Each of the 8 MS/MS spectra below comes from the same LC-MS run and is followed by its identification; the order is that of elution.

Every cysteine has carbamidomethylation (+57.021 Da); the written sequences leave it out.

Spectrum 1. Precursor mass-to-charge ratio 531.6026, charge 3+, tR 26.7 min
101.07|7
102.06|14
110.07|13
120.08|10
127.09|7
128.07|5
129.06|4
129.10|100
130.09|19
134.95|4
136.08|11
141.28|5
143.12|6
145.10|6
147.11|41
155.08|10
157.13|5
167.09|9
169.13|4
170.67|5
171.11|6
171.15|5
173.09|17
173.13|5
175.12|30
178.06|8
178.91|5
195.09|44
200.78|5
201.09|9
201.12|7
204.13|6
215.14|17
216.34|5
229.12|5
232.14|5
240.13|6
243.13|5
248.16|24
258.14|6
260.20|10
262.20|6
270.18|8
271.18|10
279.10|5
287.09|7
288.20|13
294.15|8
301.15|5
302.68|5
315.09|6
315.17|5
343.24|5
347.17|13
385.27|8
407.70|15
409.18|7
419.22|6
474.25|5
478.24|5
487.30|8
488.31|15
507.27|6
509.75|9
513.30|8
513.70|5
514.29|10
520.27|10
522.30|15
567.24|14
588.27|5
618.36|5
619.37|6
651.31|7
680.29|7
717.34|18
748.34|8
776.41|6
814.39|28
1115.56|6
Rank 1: GHVDLEKPPEQDTK
Reliability: high, 99%
PTMs: none; Formula: C68H109N19O25; Monoisotopic mass: 1591.7842 Da; Precursor error: +1.1 ppm; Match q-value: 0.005; Order not shown by the fragments: G1-H2, L5-E6, P9-D12
Fragment ions:
* 147.11 = y1 +K
* 248.16 = y2 +T
* 717.34 = y6
* 814.39 = y7 +P
* 407.70 = y7(2+)
* 195.09 = b2 +GH
* 294.15 = b3 +V
* 409.18 = b4 +D
* 651.31 = b6 +LE
* 129.10 = y1-H2O
* 130.09 = y1-NH3
* 173.09 = y3-H2O(2+)
* 167.09 = a2
* 567.24 = internal PPEQD
* 101.07 = Imm-Q
* 102.06 = Imm-E
* 110.07 = Imm-H

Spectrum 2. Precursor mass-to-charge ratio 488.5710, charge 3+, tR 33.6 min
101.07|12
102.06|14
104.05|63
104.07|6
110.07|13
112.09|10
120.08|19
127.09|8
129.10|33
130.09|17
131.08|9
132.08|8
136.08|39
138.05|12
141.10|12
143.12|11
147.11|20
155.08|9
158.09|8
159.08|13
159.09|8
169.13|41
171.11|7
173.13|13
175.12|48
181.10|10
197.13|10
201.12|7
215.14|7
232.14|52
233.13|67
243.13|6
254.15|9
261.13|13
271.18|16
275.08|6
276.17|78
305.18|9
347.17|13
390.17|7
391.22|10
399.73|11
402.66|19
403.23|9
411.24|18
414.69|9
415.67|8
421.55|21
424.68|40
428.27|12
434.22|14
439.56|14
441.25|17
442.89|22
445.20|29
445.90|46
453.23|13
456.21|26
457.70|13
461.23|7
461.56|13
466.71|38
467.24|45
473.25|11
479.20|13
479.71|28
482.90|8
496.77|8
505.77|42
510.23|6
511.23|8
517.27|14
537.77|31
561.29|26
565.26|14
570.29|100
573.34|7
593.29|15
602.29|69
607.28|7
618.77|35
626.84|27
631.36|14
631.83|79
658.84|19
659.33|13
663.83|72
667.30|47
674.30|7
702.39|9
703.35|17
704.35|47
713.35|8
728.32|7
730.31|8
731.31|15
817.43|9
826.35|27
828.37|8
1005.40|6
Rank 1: M[+15.9949]LEEM[+15.9949]QEIPRR
Reliability: high, 99%
PTMs: oxidation on M1 and oxidation on M5; Formula: C59H102N18O21S2; Monoisotopic mass: 1462.6908 Da; Precursor error: +0.2 ppm; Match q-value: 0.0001; Order not shown by the fragments: Q6-E7, P9-R10
Fragment ions:
* 175.12 = y1 +R
* 428.27 = y3 +PR
* 271.18 = y4(2+) +I
* 399.73 = y6(2+) +QE
* 473.25 = y7(2+) +M[+15.9949]
* 537.77 = y8(2+) +E
* 602.29 = y9(2+) +E
* 658.84 = y10(2+) +L
* 439.56 = y10(3+)
* 261.13 = b2 +M[+15.9949]L
* 390.17 = b3 +E
* 158.09 = y1-NH3
* 411.24 = y3-NH3
* 391.22 = y6-NH3(2+)
* 441.25 = y7-CH4SO(2+)
* 505.77 = y8-CH4SO(2+)
* 570.29 = y9-CH4SO(2+)
* 593.29 = y9-H2O(2+)
* 626.84 = y10-CH4SO(2+)
* 197.13 = b2-CH4SO
* 233.13 = a2
* 467.24 = p-CH4SO(3+)
* 482.90 = p-NH3(3+)
* 101.07 = Imm-Q
* 102.06 = Imm-E
* 104.05 = Imm-M
* 112.09 = Imm-R-NH3

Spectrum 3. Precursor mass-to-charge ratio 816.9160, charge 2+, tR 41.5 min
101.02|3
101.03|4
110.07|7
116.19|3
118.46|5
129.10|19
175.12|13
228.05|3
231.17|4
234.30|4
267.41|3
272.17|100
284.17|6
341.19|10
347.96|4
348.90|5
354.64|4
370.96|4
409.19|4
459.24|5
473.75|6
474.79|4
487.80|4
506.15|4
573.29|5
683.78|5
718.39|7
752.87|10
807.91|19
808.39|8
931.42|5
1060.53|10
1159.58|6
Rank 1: KTEDVNEVYTLGHK
Reliability: fairly high, 90%
PTMs: none; Formula: C71H113N19O25; Monoisotopic mass: 1631.8155 Da; Precursor error: +1.2 ppm; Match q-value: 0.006; Order not shown by the fragments: T2-V5, E7-V8, Y9-L11, H13-K14
Fragment ions:
* 284.17 = y2 +HK
* 341.19 = y3 +G
* 718.39 = y6 +YTL
* 473.75 = y8(2+) +EV
* 1060.53 = y9 +N
* 752.87 = y13(2+)
* 573.29 = b5
* 129.10 = y1-H2O
* 807.91 = p-H2O(2+)
* 808.39 = p-NH3(2+)
* 110.07 = Imm-H

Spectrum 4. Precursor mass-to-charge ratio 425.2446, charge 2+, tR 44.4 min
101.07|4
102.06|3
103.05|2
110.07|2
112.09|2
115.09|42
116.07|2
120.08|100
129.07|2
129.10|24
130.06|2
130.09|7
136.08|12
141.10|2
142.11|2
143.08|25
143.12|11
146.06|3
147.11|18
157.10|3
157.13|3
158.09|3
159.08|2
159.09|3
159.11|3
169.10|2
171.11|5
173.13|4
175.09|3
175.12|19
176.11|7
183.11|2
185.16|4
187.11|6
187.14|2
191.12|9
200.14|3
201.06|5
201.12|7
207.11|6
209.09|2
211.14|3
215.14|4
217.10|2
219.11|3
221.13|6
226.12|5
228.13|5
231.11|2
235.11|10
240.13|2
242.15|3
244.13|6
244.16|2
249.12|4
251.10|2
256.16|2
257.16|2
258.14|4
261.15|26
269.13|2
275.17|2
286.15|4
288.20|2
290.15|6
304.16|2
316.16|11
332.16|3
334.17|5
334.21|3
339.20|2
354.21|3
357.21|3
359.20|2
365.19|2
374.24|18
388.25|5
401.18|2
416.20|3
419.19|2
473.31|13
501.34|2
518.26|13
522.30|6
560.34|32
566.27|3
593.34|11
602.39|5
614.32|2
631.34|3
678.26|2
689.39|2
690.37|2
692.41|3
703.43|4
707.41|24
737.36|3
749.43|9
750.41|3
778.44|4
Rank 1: AAFSVINK
Reliability: high, 99%
PTMs: none; Formula: C39H64N10O11; Monoisotopic mass: 848.4756 Da; Precursor error: -1.1 ppm; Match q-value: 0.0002; Order not shown by the fragments: none
Fragment ions:
* 147.11 = y1 +K
* 261.15 = y2 +N
* 374.24 = y3 +I
* 473.31 = y4 +V
* 560.34 = y5 +S
* 707.41 = y6 +F
* 354.21 = y6(2+)
* 778.44 = y7 +A
* 143.08 = b2 +AA
* 290.15 = b3 +F
* 129.10 = y1-H2O
* 130.09 = y1-NH3
* 244.13 = y2-NH3
* 357.21 = y3-NH3
* 689.39 = y6-H2O
* 115.09 = a2
* 159.11 = internal SV-CO
* 169.10 = internal SV-H2O
* 187.11 = internal SV
* 191.12 = internal AF-CO
* 200.14 = internal IN-CO
* 207.11 = internal FS-CO
* 217.10 = internal FS-H2O
* 219.11 = internal AF
* 228.13 = internal IN
* 235.11 = internal FS
* 316.16 = internal FSV-H2O
* 334.17 = internal FSV
* 120.08 = Imm-F

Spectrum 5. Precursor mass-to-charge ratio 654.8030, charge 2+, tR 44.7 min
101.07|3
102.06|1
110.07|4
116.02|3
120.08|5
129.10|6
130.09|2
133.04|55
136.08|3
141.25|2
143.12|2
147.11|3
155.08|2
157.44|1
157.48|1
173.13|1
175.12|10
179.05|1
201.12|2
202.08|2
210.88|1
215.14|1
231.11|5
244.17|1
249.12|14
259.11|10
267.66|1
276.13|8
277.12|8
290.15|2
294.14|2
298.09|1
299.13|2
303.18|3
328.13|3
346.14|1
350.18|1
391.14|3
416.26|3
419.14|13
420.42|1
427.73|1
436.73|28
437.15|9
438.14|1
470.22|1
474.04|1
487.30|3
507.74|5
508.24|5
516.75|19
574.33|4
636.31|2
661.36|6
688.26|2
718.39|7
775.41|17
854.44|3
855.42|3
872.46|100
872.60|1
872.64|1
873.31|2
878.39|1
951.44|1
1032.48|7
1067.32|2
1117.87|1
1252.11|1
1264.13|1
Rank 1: EFCPGGSSALQR
Reliability: high, 99%
PTMs: only the fixed ones; Formula: C54H85N17O19S; Monoisotopic mass: 1307.5928 Da; Precursor error: -1.1 ppm; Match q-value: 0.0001; Order not shown by the fragments: E1-F2
Fragment ions:
* 175.12 = y1 +R
* 303.18 = y2 +Q
* 416.26 = y3 +L
* 487.30 = y4 +A
* 574.33 = y5 +S
* 661.36 = y6 +S
* 718.39 = y7 +G
* 775.41 = y8 +G
* 872.46 = y9 +P
* 436.73 = y9(2+)
* 1032.48 = y10 +C
* 516.75 = y10(2+)
* 277.12 = b2 +EF
* 437.15 = b3 +C
* 855.42 = y9-NH3
* 427.73 = y9-H2O(2+)
* 507.74 = y10-H2O(2+)
* 508.24 = y10-NH3(2+)
* 259.11 = b2-H2O
* 419.14 = b3-H2O
* 102.06 = a1
* 249.12 = a2
* 155.08 = internal PG
* 202.08 = internal GGS
* 299.13 = internal PGGS
* 101.07 = Imm-Q
* 120.08 = Imm-F
* 133.04 = Imm-C(cam)

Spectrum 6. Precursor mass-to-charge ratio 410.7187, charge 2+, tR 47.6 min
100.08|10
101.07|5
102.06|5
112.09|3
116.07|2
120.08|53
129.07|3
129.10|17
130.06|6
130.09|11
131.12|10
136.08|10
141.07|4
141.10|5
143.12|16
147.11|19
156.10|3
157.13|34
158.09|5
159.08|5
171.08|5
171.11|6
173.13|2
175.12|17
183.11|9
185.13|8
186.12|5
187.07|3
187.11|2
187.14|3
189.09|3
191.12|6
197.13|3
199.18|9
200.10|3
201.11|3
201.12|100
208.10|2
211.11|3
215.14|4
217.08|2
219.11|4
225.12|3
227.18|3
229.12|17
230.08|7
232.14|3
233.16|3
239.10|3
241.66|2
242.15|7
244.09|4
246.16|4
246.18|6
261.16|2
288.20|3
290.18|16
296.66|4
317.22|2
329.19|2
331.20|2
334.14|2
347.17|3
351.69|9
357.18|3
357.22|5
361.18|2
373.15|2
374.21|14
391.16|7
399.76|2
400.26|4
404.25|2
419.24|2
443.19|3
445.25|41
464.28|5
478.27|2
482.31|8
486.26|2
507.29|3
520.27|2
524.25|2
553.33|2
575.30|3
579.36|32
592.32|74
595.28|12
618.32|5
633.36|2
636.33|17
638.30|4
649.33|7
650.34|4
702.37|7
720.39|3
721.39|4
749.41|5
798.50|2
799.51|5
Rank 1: DLFAQAR
Reliability: fairly high, 95%
PTMs: none; Formula: C36H57N11O11; Monoisotopic mass: 819.4239 Da; Precursor error: -1.3 ppm; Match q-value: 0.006; Order not shown by the fragments: D1-L2
Fragment ions:
* 175.12 = y1 +R
* 246.16 = y2 +A
* 374.21 = y3 +Q
* 445.25 = y4 +A
* 592.32 = y5 +F
* 296.66 = y5(2+)
* 229.12 = b2 +DL
* 158.09 = y1-NH3
* 357.18 = y3-NH3
* 575.30 = y5-NH3
* 211.11 = b2-H2O
* 201.12 = a2
* 191.12 = internal FA-CO
* 200.10 = internal AQ
* 219.11 = internal FA
* 233.16 = internal LF-CO
* 261.16 = internal LF
* 347.17 = internal FAQ
* 101.07 = Imm-Q
* 112.09 = Imm-R-NH3
* 120.08 = Imm-F

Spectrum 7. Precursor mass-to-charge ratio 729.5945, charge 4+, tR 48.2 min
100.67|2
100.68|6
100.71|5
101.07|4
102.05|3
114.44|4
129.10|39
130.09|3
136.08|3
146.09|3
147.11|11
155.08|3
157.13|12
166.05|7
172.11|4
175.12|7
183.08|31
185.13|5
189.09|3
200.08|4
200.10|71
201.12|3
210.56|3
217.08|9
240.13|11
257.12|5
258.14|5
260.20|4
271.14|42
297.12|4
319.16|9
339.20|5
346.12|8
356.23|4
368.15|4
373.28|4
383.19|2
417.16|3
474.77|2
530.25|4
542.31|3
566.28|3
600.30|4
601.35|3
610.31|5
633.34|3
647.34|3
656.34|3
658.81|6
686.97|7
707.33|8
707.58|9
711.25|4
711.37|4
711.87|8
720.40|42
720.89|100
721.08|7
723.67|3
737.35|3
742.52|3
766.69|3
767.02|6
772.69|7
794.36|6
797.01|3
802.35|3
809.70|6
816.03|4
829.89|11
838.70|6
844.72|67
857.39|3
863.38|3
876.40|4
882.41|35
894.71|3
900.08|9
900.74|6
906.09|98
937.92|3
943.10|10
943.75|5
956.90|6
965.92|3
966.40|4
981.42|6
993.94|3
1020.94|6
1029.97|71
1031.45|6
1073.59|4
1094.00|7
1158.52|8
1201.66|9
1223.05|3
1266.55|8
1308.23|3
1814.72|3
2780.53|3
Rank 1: AQAISEEKPSSEAGVDREYEEYKGDK
Reliability: high, 99%
PTMs: none; Formula: C123H191N33O49; Monoisotopic mass: 2914.3468 Da; Precursor error: +0.7 ppm; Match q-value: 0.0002; Order not shown by the fragments: A1-Q2, S11-E12, G14-D16, R17-E18, Y19-E21, Y22-K23, G24-D25
Fragment ions:
* 147.11 = y1 +K
* 319.16 = y3 +GD
* 610.31 = y5 +YK
* 1031.45 = y8 +YEE
* 658.81 = y10(2+) +RE
* 794.36 = y13(2+) +GVD
* 829.89 = y14(2+) +A
* 937.92 = y16(2+) +SE
* 981.42 = y17(2+) +S
* 1029.97 = y18(2+) +P
* 686.97 = y18(3+)
* 1094.00 = y19(2+) +K
* 1158.52 = y20(2+) +E
* 772.69 = y20(3+)
* 1223.05 = y21(2+) +E
* 1266.55 = y22(2+) +S
* 844.72 = y22(3+)
* 882.41 = y23(3+) +I
* 906.09 = y24(3+) +A
* 200.10 = b2 +AQ
* 271.14 = b3 +A
* 600.30 = b6 +ISE
* 129.10 = y1-H2O
* 130.09 = y1-NH3
* 707.33 = y11-H2O(2+)
* 1020.94 = y18-H2O(2+)
* 183.08 = b2-NH3
* 172.11 = a2
* 157.13 = internal AI-CO
* 185.13 = internal AI
* 189.09 = internal SE-CO
* 201.12 = internal IS
* 217.08 = internal SE
* 240.13 = internal EK-H2O
* 258.14 = internal EK
* 346.12 = internal SEE
* 101.07 = Imm-Q
* 102.05 = Imm-E
* 136.08 = Imm-Y

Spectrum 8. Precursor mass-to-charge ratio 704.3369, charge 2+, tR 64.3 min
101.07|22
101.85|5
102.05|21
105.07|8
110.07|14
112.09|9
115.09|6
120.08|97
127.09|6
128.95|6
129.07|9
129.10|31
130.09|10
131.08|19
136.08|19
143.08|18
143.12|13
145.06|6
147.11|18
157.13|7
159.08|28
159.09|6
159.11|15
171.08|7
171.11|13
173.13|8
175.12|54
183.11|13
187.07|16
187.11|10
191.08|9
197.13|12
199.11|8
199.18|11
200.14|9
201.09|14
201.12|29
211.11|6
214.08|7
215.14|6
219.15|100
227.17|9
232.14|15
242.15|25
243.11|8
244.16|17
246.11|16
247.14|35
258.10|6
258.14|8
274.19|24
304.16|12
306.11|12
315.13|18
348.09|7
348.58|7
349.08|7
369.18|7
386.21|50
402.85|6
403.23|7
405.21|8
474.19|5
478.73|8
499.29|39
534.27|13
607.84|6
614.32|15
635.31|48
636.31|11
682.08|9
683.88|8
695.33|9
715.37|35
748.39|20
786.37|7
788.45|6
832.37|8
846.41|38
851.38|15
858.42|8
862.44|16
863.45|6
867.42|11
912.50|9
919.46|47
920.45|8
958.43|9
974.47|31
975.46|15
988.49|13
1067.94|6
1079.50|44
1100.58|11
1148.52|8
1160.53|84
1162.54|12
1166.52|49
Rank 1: GALSCGNITMEVR
Reliability: high, 99%
PTMs: only the fixed ones; Formula: C56H98N18O20S2; Monoisotopic mass: 1406.6646 Da; Precursor error: -3.8 ppm; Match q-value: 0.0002; Order not shown by the fragments: G1-A2
Fragment ions:
* 175.12 = y1 +R
* 274.19 = y2 +V
* 403.23 = y3 +E
* 534.27 = y4 +M
* 635.31 = y5 +T
* 748.39 = y6 +I
* 862.44 = y7 +N
* 919.46 = y8 +G
* 1079.50 = y9 +C
* 1166.52 = y10 +S
* 129.07 = b2 +GA
* 242.15 = b3 +L
* 1148.52 = y10-H2O
* 101.07 = a2
* 695.33 = p-H2O(2+)
* 102.05 = Imm-E
* 112.09 = Imm-R-NH3

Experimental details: Derived from Marchantia polymorpha. Conditions of this sample: run type: fraction series; material: thallus with rhizoids; pooled conditions: Tak-1, Tak-2, Mpfer-1, Mpmri-1; extract: strong cation exchange fractionation; fraction: SCX fraction 7. Digested with trypsin. Fragment spectra were generated by HCD and measured on Q Exactive Plus.